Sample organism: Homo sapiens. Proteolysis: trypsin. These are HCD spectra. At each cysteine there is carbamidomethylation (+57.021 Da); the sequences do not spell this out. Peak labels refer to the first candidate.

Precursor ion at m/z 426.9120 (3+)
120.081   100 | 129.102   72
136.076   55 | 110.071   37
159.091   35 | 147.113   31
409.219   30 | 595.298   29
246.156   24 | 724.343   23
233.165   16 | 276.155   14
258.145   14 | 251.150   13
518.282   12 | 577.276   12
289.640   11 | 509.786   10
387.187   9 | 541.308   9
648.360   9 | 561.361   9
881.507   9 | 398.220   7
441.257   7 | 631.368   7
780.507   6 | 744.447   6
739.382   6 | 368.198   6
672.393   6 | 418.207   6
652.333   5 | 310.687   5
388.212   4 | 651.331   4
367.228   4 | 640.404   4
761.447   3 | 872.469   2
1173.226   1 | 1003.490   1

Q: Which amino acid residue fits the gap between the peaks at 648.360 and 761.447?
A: The distance between the peaks is 113.087, which fits the residue mass of leucine or isoleucine (L/I), 113.084.

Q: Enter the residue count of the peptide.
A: 10 amino acid residues.

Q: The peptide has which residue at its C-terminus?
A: Residue: lysine (K).

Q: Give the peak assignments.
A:
- y1, 147.113
- y2, 276.155
- y4, 518.282
- y5, 631.368
- y6, 744.447
- y7, 881.507
- y7(2+), 441.257
- y8(2+), 509.786
- b3, 398.220
- b5, 648.360
- b6, 761.447
- y1-18, 129.102
- y2-18, 258.145
- y3-18, 387.187
- a2, 233.165
- internal LH, 251.150
- imm. H, 110.071
- imm. F, 120.081

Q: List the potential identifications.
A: FLHHLIIEEK
Confidence: confident

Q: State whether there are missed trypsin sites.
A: None were missed.

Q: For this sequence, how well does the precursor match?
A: The mass error is +0.8 ppm, as the calculated m/z is 426.9117.

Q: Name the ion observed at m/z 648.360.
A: At m/z 648.360 the ion is b5, which denotes the first 5 residues (FLHHL), charge 1+.

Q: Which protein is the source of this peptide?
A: Structural maintenance of chromosomes flexible hinge domain-containing protein 1 (SMCHD1, A6NHR9), residues 305 to 314.